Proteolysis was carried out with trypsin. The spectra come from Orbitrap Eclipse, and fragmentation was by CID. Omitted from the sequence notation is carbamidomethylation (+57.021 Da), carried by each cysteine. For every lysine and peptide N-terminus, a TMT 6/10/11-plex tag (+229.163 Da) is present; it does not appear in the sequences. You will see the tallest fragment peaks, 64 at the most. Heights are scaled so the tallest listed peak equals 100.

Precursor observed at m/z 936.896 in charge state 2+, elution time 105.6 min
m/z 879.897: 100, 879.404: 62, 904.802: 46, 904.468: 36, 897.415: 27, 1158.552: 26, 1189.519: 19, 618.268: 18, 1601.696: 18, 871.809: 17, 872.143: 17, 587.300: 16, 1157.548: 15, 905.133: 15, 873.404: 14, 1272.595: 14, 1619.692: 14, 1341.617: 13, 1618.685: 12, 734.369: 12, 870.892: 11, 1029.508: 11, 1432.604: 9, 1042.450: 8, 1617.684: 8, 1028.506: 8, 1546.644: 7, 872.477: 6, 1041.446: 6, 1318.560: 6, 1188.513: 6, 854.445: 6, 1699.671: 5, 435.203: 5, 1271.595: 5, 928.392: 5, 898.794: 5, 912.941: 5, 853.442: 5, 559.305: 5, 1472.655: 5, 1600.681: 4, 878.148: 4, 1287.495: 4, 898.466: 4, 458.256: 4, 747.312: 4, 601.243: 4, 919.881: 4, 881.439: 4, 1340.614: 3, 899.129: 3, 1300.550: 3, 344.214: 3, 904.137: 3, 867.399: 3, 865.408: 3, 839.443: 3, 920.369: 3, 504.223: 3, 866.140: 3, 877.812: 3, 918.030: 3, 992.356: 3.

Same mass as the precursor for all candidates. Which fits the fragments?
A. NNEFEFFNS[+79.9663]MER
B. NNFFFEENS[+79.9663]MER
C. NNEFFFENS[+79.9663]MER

Option C, NNEFFFENS[+79.9663]MER. Looking at matched b and y ions, we get 7 for A, 6 for B and 10 for C.

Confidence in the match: 0.99
Annotated peaks: 344.214 b1; 435.203 y3; 458.256 b2; 504.223 y4-H3PO4; 559.305 a3; 587.300 b3; 618.268 y5-H3PO4; 734.369 b4; 747.312 y6-H3PO4; 853.442 a5; 881.439 b5; 928.392 prec-NH3^2+; 992.356 y7; 1028.506 b6; 1041.446 y8-H3PO4; 1042.450 y8-H3PO4 isotope; 1157.548 b7; 1188.513 y9-H3PO4; 1271.595 b8; 1340.614 b9-H3PO4